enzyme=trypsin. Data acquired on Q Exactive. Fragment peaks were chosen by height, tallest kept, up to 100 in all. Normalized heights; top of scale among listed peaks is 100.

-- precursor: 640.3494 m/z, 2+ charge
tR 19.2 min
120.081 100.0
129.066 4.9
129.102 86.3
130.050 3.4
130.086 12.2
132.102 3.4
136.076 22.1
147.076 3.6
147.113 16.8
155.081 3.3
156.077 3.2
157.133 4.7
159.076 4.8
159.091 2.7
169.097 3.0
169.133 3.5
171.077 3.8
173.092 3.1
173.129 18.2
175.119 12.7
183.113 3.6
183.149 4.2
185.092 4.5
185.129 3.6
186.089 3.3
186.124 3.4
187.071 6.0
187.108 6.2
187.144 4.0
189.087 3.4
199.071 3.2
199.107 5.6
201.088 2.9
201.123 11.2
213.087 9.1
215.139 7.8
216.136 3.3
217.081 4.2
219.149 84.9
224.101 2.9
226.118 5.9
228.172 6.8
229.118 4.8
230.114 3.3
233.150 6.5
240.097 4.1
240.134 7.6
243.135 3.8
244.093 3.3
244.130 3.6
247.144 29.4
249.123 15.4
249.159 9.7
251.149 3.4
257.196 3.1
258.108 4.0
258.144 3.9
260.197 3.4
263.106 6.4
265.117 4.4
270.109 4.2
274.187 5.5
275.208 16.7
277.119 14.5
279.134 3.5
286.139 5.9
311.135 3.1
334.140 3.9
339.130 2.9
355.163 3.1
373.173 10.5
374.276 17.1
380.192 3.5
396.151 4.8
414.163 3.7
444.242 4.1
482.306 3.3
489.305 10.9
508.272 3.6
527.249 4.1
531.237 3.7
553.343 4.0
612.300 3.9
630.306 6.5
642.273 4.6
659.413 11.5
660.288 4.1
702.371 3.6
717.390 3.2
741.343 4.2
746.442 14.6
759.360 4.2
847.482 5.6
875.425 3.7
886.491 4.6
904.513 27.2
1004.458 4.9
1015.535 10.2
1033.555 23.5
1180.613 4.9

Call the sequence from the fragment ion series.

The precursor has m/z 640.3494 and charge 2+, which gives a neutral mass of 1278.684 Da.

Stepping through the y ions from the C-terminus, beginning from water plus a proton (19.018):
y1 147.113: +128.095 = K
y2 275.208: +128.095 = K
y3 374.276: +99.068 = V
y4 489.305: +115.029 = D
y6 659.413: +170.108 = perhaps A + V, or G + L/I (order unknown)
y7 746.442: +87.029 = S
y8 847.482: +101.040 = T
y9 904.513: +57.031 = G
y10 1033.555: +129.042 = E
y11 1180.613: +147.058 = F
Whole peptide (MH+) minus the last y ion: 99.08 = V

The steps fix VFEGTS[gap 170.108]DVKK, where a mass stands for residues that they leave open.

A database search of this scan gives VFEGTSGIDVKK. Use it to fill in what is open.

GI weighs 170.106, for the gap of 170.108.
Peptide mass: 1278.682 Da (calculated).

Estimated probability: 0.99
Peaks accounted for:
m/z 120.081: imm(F)
m/z 129.102: y1-H2O+
m/z 130.086: y1-NH3+
m/z 147.113: y1+
m/z 159.076: internal-GT
m/z 171.077: internal-TS-H2O
m/z 187.071: internal-EG
m/z 189.087: internal-TS
m/z 201.123: internal-ID-CO
m/z 219.149: a2+
m/z 228.172: internal-VK
m/z 229.118: internal-ID
m/z 240.134: internal-SGI-H2O
m/z 247.144: b2+
m/z 249.123: internal-FE-CO
m/z 257.196: y2-H2O+
m/z 258.144: internal-SGI
m/z 275.208: y2+
m/z 277.119: internal-FE
m/z 286.139: internal-GID
m/z 334.140: internal-FEG
m/z 373.173: internal-SGID
m/z 374.276: y3+
m/z 444.242: y9-NH3++
m/z 489.305: y4+
m/z 508.272: y10-H2O++
m/z 659.413: y6+
m/z 746.442: y7+
m/z 847.482: y8+
m/z 886.491: y9-H2O+
m/z 904.513: y9+
m/z 1015.535: y10-H2O+
m/z 1033.555: y10+
m/z 1180.613: y11+